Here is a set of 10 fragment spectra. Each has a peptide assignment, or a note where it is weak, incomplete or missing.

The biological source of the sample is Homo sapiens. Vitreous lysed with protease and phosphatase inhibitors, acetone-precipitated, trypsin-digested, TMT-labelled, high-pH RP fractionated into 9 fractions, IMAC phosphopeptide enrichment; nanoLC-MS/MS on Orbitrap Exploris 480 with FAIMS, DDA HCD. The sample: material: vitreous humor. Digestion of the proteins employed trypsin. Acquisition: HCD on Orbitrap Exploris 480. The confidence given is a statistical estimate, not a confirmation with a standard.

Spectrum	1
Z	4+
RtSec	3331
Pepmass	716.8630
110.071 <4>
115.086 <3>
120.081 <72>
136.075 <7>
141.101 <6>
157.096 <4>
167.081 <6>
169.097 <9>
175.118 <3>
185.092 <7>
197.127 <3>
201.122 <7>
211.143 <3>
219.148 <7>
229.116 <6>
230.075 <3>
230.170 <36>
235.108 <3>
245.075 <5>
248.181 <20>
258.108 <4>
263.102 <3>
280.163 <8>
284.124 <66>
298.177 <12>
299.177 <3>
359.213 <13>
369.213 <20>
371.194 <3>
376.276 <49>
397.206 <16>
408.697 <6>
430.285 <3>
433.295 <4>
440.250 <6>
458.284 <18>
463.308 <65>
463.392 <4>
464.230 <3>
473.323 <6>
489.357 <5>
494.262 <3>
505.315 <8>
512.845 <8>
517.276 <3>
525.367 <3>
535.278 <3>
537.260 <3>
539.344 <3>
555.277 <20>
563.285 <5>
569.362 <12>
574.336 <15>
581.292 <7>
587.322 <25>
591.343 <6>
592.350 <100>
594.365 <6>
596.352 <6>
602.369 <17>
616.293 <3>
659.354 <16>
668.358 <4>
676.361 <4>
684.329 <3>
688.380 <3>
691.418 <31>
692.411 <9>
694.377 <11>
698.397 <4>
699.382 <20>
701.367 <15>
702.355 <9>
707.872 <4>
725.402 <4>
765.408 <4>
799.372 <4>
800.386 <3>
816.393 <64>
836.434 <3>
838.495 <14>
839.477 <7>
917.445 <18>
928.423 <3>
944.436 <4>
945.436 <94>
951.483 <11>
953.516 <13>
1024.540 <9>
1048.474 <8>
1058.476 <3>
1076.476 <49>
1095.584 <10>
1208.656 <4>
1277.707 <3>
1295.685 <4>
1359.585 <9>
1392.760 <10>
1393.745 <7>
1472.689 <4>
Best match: (tmt)-EVENDEMPADLPSLAADFVESK(tmt) [very strong, 99%]
Modifications: a TMT 6/10/11-plex tag on the N-terminus and a TMT 6/10/11-plex tag on K22; Chemical formula: C119[13C]8H200N26[15N]2O44S; Precursor error: +0.9 ppm; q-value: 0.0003; Neutral mass: 2863.423 Da
Peak labels: 376.276 = y1, 463.308 = y2, 592.350 = y3, 691.418 = y4, 838.495 = y5, 953.516 = y6, 1024.540 = y7, 1095.584 = y8, 1208.656 = y9, 1295.685 = y10, 1392.760 = y11, 359.213 = b1, 458.284 = b2, 587.322 = b3, 701.367 = b4, 816.393 = b5, 945.436 = b6, 1076.476 = b7, 1359.585 = b10, 1472.689 = b11, 574.336 = y3-18, 1277.707 = y10-18, 688.380 = y11-17^2, 951.483 = y16-18^2, 684.329 = b4-17, 799.372 = b5-17, 928.423 = b6-17, 1058.476 = b7-18, 430.285 = a2, 917.445 = a6, 1048.474 = a7, 141.101 = internal PA-28, 157.096 = internal PS-28, 167.081 = internal PS-18, 169.097 = internal PA, 185.092 = internal PS, 201.122 = internal SL, 211.143 = internal LP, 229.116 = internal VE, 230.075 = internal ND, 235.108 = internal DF-28, 245.075 = internal DE, 258.108 = internal AAD, 263.102 = internal DF, 280.163 = internal LPS-18, 284.124 = internal PAD, 298.177 = internal LPS, 369.213 = internal PSLA, 371.194 = internal LAAD, 397.206 = internal PADL, 440.250 = internal PSLAA, 494.262 = internal PADLP, 555.277 = internal PSLAAD, 581.292 = internal PADLPS, 120.081 = imm. F, 230.170 = intact tag

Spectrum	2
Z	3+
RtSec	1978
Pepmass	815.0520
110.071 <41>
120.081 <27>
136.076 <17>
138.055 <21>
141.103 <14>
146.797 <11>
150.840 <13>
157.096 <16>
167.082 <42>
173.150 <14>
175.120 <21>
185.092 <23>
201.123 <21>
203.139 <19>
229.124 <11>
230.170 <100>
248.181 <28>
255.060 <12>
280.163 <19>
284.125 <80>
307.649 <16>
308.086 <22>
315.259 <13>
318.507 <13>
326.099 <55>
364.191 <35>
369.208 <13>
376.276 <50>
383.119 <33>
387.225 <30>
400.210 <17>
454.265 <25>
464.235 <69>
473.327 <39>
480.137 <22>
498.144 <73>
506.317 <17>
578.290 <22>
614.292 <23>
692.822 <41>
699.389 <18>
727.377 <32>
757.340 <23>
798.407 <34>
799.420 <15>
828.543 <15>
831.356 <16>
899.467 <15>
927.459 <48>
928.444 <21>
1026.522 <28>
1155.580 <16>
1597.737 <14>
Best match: (tmt)-SHC(cam)IAEVENDEMP(ox)ADLPSLA [moderate, 80%] or (tmt)-SHC(cam)IAEVENDEM(ox)PADLPSLA [very weak, 15%]
Localization is not certain.
Neutral mass: 2442.134 Da
Peak labels, assuming the first: 203.139 = y2, 387.225 = y4, 799.420 = y8, 454.265 = b2, 614.292 = b3, 307.649 = b3^2, 727.377 = b4, 364.191 = b4^2, 798.407 = b5, 927.459 = b6, 464.235 = b6^2, 1026.522 = b7, 1155.580 = b8, 578.290 = b8^2, 692.822 = b10^2, 757.340 = b11^2, 369.208 = y4-18, 899.467 = a6, 110.071 = imm. H, 230.170 = intact tag

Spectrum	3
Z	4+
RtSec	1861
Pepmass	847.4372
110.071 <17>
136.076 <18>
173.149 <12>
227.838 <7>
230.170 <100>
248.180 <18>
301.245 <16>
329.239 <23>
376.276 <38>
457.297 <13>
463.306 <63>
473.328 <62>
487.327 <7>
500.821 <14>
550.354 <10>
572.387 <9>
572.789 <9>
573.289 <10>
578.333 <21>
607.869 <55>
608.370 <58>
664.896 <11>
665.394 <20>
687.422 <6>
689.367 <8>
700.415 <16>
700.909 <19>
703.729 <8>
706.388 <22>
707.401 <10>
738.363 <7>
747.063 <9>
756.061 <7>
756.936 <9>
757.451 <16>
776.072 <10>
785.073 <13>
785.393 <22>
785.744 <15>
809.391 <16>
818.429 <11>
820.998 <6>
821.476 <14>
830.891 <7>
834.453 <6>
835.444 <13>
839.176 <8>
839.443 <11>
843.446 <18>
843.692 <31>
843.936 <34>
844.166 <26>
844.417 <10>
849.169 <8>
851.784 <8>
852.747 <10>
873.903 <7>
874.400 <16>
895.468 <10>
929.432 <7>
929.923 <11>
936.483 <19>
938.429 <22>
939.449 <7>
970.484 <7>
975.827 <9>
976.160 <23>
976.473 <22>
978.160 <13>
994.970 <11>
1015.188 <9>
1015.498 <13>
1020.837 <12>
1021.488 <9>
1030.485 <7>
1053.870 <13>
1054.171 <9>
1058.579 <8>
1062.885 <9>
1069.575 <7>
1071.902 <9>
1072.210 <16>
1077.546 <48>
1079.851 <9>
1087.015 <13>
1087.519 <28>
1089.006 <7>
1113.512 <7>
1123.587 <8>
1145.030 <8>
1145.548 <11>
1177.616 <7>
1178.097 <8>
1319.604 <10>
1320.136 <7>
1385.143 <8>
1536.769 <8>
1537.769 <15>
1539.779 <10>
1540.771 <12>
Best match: (tmt)-VQWK(tmt)VDNALQSGNSQESVTEQDSK(tmt), carrying a sodium ion in place of a proton (+21.982 Da) at an undetermined site [strong, 90%]
Neutral mass: 3385.720 Da
Peak labels: 376.276 = y1, 463.306 = y2, 578.333 = y3, 706.388 = y4, 835.444 = y5, 936.483 = y6, 873.903 = y14^2, 1087.015 = y18^2, 329.239 = b1, 457.297 = b2, 500.821 = b4^2, 550.354 = b5^2, 607.869 = b6^2, 664.896 = b7^2, 700.415 = b8^2, 689.367 = y4-17, 1021.488 = y17-17^2, 301.245 = a1, 230.170 = intact tag, 608.370 = b6^2 13C, 1087.519 = y18^2 13C

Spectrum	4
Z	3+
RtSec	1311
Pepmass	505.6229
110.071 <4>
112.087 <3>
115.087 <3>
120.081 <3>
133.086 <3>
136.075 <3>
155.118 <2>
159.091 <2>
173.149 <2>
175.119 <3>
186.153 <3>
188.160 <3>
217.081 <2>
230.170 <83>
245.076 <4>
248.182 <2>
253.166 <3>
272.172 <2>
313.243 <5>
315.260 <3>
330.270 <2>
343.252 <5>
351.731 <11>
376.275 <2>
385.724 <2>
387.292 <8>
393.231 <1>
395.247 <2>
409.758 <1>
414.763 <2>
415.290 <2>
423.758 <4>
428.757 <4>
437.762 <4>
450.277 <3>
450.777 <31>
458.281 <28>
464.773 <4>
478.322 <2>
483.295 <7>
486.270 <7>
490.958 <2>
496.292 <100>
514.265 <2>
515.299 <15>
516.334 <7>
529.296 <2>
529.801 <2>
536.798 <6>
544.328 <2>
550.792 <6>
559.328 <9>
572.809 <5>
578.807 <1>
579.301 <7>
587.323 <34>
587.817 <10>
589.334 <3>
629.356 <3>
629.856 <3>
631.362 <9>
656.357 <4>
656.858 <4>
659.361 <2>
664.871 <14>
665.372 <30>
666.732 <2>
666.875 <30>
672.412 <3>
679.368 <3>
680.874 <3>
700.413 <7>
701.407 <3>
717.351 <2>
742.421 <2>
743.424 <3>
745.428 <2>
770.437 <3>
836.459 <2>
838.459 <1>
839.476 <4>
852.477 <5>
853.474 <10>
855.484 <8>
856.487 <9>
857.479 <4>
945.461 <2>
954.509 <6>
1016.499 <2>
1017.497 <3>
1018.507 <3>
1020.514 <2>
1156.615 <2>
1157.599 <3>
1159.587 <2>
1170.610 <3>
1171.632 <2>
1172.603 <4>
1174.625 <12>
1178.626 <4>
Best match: not identified
Neutral mass: 1513.847 Da

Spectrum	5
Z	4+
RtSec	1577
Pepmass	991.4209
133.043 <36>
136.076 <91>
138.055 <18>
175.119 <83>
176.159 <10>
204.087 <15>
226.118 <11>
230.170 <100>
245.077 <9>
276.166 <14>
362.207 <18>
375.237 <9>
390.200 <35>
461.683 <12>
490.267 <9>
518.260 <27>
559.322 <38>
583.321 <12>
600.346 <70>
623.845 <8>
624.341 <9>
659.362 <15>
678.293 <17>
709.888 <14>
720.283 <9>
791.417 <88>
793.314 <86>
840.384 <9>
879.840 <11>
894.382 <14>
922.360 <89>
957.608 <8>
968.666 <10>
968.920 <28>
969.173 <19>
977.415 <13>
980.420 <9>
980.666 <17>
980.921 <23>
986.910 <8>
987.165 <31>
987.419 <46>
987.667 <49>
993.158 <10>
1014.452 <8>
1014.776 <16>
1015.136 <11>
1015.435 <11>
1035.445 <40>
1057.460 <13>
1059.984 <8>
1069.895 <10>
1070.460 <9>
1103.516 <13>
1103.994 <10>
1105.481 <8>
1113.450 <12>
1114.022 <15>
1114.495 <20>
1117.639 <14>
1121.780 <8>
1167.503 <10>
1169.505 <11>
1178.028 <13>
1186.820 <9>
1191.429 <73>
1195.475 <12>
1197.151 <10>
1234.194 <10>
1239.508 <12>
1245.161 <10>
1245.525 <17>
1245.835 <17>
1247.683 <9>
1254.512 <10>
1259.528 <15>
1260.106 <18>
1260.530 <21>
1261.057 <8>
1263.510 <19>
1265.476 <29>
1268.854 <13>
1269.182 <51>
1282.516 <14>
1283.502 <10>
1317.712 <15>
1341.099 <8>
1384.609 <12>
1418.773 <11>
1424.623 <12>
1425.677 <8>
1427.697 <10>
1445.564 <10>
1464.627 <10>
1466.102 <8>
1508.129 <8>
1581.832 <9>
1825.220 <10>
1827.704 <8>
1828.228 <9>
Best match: (tmt)-C(cam)QC(cam)DELC(cam)SYYQSC(cam)C(cam)TDYTAEC(cam)K(tmt)PQVTR with a sodium ion in place of a proton (+21.982 Da); the site is not settled [strong, 90%]
Neutral mass: 3961.654 Da
Peak labels: 175.119 = y1, 276.166 = y2, 375.237 = y3, 600.346 = y5, 957.608 = y6, 1117.639 = y7, 559.322 = y7^2, 623.845 = y8^2, 1317.712 = y9, 659.362 = y9^2, 1418.773 = y10, 709.888 = y10^2, 1581.832 = y11, 791.417 = y11^2, 1070.460 = y15^2, 1178.028 = y17^2, 1341.099 = y19^2, 894.382 = y19^3, 1384.609 = y20^2, 1464.627 = y21^2, 1014.452 = y22^3, 1057.460 = y23^3, 390.200 = b1, 518.260 = b2, 678.293 = b3, 793.314 = b4, 922.360 = b5, 1035.445 = b6, 1195.475 = b7, 1282.516 = b8, 1445.564 = b9, 583.321 = y5-17, 1105.481 = y16-17^2, 1169.505 = y17-17^2, 1265.476 = b8-17, 362.207 = a1, 490.267 = a2, 1254.512 = a8, 986.910 = precursor-18^4, 987.165 = precursor-17^4, 226.118 = internal PQ, 245.077 = internal DE, 133.043 = imm. C(cam), 136.076 = imm. Y, 230.170 = intact tag, 624.341 = y8^2 13C, 987.419 = precursor-17^4 13C, 987.667 = precursor-17^4 13C2

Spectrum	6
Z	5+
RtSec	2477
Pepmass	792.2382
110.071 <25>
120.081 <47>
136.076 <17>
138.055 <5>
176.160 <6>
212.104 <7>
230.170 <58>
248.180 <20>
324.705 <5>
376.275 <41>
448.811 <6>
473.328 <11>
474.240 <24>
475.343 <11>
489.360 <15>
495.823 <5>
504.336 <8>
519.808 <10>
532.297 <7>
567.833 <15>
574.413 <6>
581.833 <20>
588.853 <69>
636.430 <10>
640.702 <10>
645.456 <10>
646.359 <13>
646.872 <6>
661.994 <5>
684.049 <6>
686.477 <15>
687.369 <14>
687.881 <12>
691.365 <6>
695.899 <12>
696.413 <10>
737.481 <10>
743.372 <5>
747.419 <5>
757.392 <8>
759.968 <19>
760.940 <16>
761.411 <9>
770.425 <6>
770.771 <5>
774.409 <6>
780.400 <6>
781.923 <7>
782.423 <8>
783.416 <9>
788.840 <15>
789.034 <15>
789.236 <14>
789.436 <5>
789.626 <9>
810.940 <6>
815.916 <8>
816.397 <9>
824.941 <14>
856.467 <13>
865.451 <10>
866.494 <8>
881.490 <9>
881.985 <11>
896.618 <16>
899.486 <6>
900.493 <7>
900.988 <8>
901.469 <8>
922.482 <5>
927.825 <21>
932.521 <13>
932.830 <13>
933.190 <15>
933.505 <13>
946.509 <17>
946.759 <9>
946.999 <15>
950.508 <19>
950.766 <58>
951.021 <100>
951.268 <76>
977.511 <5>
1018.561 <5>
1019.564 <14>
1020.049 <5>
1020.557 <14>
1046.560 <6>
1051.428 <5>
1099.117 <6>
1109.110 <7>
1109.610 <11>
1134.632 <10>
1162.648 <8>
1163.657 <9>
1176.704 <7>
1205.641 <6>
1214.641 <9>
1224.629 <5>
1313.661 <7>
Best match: (tmt)-YVRPGGGFVPNFQLFEK(tmt)GDVN(deam)GEK(tmt)EQK(tmt) [very strong, 98%]
Modifications: a TMT 6/10/11-plex tag on the N-terminus, a TMT 6/10/11-plex tag on K17, deamidation on N21, a TMT 6/10/11-plex tag on K24 and a TMT 6/10/11-plex tag on K27; Chemical formula: C170[13C]16H286N40[15N]4O50; Precursor error: -1.6 ppm; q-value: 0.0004; Neutral mass: 3956.155 Da
Peak labels: 376.275 = y1, 504.336 = y2, 495.823 = y4^2, 1176.704 = y6, 588.853 = y6^2, 646.359 = y7^2, 695.899 = y8^2, 781.923 = y10^2, 640.702 = y11^3, 770.425 = y14^3, 932.521 = y18^3, 324.705 = b3^2, 532.297 = b8^2, 1162.648 = b9, 581.833 = b9^2, 687.369 = b11^2, 824.941 = b13^2, 881.490 = b14^2, 856.467 = b19^3, 927.825 = b21^3, 899.486 = b7-17, 1046.560 = b8-17, 946.509 = b15-17^2, 788.840 = precursor-17^5, 212.104 = internal PGG, 120.081 = imm. F, 136.076 = imm. Y, 230.170 = intact tag, 782.423 = y10^2 13C, 881.985 = b14^2 13C, 900.493 = b7-17 13C, 1163.657 = b9 13C

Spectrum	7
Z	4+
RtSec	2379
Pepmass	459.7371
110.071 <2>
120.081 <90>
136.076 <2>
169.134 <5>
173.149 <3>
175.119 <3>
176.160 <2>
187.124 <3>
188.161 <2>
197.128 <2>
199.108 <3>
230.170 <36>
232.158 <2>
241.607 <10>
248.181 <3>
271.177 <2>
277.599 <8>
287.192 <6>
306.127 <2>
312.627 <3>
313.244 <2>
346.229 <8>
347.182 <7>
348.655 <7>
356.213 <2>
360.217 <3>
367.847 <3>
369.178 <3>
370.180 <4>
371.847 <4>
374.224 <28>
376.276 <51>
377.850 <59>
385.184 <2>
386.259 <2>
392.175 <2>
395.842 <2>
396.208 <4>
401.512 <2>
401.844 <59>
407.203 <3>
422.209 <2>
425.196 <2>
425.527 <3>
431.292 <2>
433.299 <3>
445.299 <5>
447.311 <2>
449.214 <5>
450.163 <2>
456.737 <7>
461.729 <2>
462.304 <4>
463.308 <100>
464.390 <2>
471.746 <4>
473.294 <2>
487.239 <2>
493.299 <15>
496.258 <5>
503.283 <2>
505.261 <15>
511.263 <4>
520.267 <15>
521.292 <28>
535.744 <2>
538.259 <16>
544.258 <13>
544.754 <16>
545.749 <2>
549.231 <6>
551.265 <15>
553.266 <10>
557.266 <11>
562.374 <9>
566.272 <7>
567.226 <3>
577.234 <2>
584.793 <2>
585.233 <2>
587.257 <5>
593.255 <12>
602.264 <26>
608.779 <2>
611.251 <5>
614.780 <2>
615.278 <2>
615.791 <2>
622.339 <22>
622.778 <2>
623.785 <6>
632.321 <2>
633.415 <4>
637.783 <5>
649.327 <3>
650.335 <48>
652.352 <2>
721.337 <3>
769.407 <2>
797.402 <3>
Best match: (tmt)-GSFEFPVGDAVSK(tmt) plus a calcium ion in place of two protons (+37.947 Da), site not determined [strong, 90%]
Neutral mass: 1834.919 Da
Peak labels: 376.276 = y1, 463.308 = y2, 232.158 = y2^2, 562.374 = y3, 633.415 = y4, 422.209 = y6^2, 471.746 = y7^2, 520.267 = y8^2, 287.192 = b1, 374.224 = b2, 521.292 = b3, 650.335 = b4, 797.402 = b5, 445.299 = y2-18, 385.184 = y5-17^2, 511.263 = y8-18^2, 584.793 = y9-18^2, 356.213 = b2-18, 503.283 = b3-18, 632.321 = b4-18, 346.229 = a2, 493.299 = a3, 622.339 = a4, 769.407 = a5, 169.134 = internal PV-28, 197.128 = internal PV, 577.234 = internal PVGD(ca)AV, 120.081 = imm. F, 230.170 = intact tag

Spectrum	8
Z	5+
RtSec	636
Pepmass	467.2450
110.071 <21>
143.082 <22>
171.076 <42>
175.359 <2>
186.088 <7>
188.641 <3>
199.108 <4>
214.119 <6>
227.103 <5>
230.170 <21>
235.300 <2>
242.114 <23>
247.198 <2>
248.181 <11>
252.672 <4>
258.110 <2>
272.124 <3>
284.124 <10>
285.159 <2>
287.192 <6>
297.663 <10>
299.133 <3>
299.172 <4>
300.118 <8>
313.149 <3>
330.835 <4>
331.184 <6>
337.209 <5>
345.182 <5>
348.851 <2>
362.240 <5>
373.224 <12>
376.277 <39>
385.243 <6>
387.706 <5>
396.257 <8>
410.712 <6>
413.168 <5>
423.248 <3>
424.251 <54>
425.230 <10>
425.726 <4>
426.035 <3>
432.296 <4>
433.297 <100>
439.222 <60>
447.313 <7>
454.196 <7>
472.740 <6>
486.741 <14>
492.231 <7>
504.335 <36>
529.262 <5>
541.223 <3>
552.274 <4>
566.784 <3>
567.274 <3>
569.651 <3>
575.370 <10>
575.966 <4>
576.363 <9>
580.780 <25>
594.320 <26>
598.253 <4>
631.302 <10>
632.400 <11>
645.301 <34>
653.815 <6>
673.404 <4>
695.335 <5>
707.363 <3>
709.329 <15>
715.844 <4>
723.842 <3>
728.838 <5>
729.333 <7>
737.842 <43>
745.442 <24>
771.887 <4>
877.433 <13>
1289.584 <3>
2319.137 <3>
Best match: (tmt)-GHP(ox)GP(ox)P(ox)GP(ox)P(ox)GEQGLP(ox)GAAGK(tmt) [moderate, 75%] or other [very weak, 25%]
Neutral mass: 2331.189 Da
Peak labels: 376.277 = y1, 188.641 = y1^2, 433.297 = y2, 504.335 = y3, 252.672 = y3^2, 575.370 = y4, 632.400 = y5, 745.442 = y6, 373.224 = y6^2, 287.192 = b1, 424.251 = b2, 594.320 = b4, 297.663 = b4^2, 707.363 = b5, 410.712 = b6^2, 877.433 = b7, 439.222 = b7^2, 552.274 = b9^2, 580.780 = b10^2, 1289.584 = b11, 645.301 = b11^2, 709.329 = b12^2, 737.842 = b13^2, 345.182 = b5-18^2, 486.741 = b8-18^2, 728.838 = b13-18^2, 729.333 = b13-17^2, 396.257 = a2, 143.082 = internal AA, 171.076 = internal P(ox)G, 186.088 = internal QG, 199.108 = internal P(ox)P(ox)-28, 227.103 = internal P(ox)P(ox), 242.114 = internal P(ox)GA, 258.110 = internal EQ, 284.124 = internal P(ox)GP(ox), 299.172 = internal QGL, 300.118 = internal P(ox)GE, 313.149 = internal P(ox)GAA, 413.168 = internal P(ox)P(ox)GE, 454.196 = internal P(ox)GP(ox)P(ox)G, 541.223 = internal P(ox)P(ox)GEQ, 110.071 = imm. H, 230.170 = intact tag

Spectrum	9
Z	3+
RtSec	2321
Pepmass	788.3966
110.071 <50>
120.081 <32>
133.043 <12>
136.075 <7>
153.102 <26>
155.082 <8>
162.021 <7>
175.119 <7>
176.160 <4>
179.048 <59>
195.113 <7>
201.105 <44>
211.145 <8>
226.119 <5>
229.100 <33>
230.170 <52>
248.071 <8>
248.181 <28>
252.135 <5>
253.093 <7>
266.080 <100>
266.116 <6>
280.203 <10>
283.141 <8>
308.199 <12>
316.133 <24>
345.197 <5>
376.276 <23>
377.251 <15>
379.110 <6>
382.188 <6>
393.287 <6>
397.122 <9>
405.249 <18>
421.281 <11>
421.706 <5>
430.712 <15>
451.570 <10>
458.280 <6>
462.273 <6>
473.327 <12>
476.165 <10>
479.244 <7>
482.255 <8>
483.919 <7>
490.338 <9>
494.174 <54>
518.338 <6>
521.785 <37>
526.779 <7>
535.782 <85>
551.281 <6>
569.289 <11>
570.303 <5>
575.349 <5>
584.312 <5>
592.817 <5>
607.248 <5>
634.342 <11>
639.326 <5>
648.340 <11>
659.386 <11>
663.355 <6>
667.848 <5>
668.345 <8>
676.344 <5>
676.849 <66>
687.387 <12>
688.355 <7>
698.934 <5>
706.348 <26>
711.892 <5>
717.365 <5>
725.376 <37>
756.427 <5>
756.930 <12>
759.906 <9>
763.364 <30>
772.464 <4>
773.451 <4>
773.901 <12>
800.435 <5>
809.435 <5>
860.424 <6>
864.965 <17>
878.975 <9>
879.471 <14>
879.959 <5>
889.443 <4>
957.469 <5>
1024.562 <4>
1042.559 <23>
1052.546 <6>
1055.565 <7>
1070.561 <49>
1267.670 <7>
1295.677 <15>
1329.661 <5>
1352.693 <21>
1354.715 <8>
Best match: (tmt)-DHSHGPPLPQGPPPLLPMSC(cam) [very strong, 99%]
Modifications: a TMT 6/10/11-plex tag on the N-terminus and carbamidomethylation on C20; Chemical formula: C102[13C]4H164N27[15N]O29S2; Precursor error: -3.6 ppm; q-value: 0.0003; Neutral mass: 2362.168 Da
Peak labels: 179.048 = y1, 266.080 = y2, 397.122 = y3, 494.174 = y4, 345.197 = b1, 482.255 = b2, 569.289 = b3, 706.348 = b4, 763.364 = b5, 382.188 = b5^2, 860.424 = b6, 430.712 = b6^2, 957.469 = b7, 479.244 = b7^2, 1070.561 = b8, 535.782 = b8^2, 584.312 = b9^2, 1295.677 = b10, 648.340 = b10^2, 1352.693 = b11, 676.849 = b11^2, 725.376 = b12^2, 773.901 = b13^2, 878.975 = b15^2, 248.071 = y2-18, 379.110 = y3-18, 476.165 = y4-18, 889.443 = y17-17^2, 551.281 = b3-18, 421.706 = b6-18^2, 1052.546 = b8-18, 526.779 = b8-18^2, 639.326 = b10-18^2, 667.848 = b11-18^2, 668.345 = b11-17^2, 1042.559 = a8, 1267.670 = a10, 155.082 = internal GP, 195.113 = internal PP, 201.105 = internal PM-28, 211.145 = internal PL, 226.119 = internal PQ, 229.100 = internal PM, 252.135 = internal GPP, 283.141 = internal PQG, 308.199 = internal PPL, 316.133 = internal PMS, 405.249 = internal PPLP, 421.281 = internal PPLL, 110.071 = imm. H, 133.043 = imm. C(cam), 230.170 = intact tag, 879.471 = b15^2 13C

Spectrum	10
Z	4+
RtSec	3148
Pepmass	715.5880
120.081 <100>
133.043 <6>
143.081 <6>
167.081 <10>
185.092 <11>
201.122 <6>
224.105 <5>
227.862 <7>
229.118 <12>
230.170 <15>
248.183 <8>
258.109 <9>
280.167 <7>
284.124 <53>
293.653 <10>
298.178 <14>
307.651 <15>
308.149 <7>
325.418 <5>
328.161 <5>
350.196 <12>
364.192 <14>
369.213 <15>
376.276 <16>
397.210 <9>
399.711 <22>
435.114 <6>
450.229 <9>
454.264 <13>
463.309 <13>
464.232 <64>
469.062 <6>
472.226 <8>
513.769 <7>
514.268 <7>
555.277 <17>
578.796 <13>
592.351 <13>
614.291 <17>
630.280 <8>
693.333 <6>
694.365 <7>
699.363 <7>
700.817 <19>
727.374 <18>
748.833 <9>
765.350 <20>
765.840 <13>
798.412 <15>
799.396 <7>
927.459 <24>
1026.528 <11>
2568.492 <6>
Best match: (tmt)-SHC(cam)IAEVENDEMPADLPSLAADFV [moderate, 80%] or other [very weak, 20%]
Neutral mass: 2858.323 Da
Peak labels: 454.264 = b2, 614.291 = b3, 307.651 = b3^2, 727.374 = b4, 364.192 = b4^2, 798.412 = b5, 399.711 = b5^2, 927.459 = b6, 464.232 = b6^2, 1026.528 = b7, 513.769 = b7^2, 748.833 = b11-17^2, 143.081 = internal AA, 167.081 = internal PS-18, 185.092 = internal PS, 201.122 = internal SL, 229.118 = internal EV, 258.109 = internal AAD, 280.167 = internal LPS-18, 284.124 = internal PAD, 298.178 = internal LPS, 369.213 = internal PSLA, 397.210 = internal PADL, 555.277 = internal PSLAAD, 120.081 = imm. F, 133.043 = imm. C(cam), 230.170 = intact tag, 514.268 = b7^2 13C